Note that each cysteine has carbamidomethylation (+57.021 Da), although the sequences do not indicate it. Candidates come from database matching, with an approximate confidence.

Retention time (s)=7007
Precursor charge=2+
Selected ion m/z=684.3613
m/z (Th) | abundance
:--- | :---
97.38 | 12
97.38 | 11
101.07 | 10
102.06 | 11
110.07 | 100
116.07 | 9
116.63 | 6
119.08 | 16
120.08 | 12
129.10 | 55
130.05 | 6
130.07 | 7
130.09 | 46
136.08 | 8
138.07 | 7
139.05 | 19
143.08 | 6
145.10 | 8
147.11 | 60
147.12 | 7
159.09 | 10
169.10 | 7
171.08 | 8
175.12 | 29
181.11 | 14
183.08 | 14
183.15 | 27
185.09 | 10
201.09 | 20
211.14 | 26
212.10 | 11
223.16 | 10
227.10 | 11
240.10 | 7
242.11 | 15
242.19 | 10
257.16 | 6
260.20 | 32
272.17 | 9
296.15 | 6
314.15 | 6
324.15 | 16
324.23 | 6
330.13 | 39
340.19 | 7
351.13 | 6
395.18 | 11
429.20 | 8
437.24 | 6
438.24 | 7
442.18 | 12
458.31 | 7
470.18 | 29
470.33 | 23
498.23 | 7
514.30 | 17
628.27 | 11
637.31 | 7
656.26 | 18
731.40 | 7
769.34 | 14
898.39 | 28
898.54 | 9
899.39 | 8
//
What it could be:
- TCAHWLEPILK [secure, 99%]
PTMs: only the fixed ones
Molecular formula: C63H98N16O16S
Calculated monoisotopic mass: 1366.7067 Da
Error: +1.0 ppm
Matched intensity: 49%
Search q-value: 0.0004
Precursor neutral mass: 1366.708 Da
Order not shown by the fragments: T1-H4, P8-I9
Annotated peaks: E immonium 102.06; H immonium 110.07; y1-18 129.10; y1-17 130.09; y1 147.11; W immonium 159.09; y2-18 242.19; y2 260.20; int. PIL 324.23; int. LEP 340.19; int. AHW 395.18; a4 442.18; b4 470.18; y4 470.33; a5 628.27; b5 656.26; b6 769.34; b7 898.39; y7 898.54

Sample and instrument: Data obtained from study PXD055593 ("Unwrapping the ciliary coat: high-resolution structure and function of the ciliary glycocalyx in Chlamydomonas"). The sample was sourced from Chlamydomonas reinhardtii. Experimental condition: strain: M32; genotype: wild type; material: isolated cilia. Protease for the digest: trypsin. Setup: Q Exactive HF, HCD.